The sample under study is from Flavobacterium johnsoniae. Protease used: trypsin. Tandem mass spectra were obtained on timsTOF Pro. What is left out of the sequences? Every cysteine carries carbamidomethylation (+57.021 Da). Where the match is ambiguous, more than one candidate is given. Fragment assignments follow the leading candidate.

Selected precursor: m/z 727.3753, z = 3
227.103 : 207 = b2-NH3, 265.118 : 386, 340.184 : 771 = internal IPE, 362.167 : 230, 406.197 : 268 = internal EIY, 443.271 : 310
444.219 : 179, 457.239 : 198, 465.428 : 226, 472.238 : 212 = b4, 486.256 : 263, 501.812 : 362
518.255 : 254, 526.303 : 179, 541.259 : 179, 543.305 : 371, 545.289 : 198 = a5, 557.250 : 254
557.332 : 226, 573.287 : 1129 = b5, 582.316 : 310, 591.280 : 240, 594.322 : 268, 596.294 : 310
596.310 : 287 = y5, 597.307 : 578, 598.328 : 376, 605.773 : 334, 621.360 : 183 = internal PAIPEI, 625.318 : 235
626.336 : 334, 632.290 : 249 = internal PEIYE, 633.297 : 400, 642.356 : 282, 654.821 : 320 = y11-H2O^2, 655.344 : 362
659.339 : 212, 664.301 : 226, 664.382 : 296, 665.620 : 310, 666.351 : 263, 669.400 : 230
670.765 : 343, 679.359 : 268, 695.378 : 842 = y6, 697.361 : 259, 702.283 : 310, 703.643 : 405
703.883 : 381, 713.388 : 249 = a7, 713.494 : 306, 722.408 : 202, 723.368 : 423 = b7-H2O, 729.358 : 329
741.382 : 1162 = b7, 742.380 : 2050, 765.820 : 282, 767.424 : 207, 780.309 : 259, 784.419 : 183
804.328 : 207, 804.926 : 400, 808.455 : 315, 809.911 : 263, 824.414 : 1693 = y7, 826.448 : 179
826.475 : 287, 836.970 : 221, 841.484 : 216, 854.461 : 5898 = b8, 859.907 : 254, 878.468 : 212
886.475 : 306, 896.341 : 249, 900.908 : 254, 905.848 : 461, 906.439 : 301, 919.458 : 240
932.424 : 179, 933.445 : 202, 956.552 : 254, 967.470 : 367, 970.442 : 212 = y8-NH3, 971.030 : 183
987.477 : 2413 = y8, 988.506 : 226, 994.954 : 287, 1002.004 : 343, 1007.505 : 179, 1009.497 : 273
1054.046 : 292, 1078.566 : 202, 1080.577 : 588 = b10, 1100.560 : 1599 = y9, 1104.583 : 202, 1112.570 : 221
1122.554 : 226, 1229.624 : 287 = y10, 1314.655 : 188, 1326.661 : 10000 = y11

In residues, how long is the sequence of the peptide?
Residues: 19.

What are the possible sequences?
DKEVTPAIPEIYEVNSTFK, 99%

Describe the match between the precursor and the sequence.
Taking 727.3756 as the calculated m/z, the error equals -0.4 ppm.

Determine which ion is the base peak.
m/z: 1326.661 | Ion: y11 | Description: the last 11 residues (PEIYEVNSTFK), charge 1+

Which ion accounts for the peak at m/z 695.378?
m/z 695.378 is labelled y6, which refers to the last 6 residues (VNSTFK), charge 1+.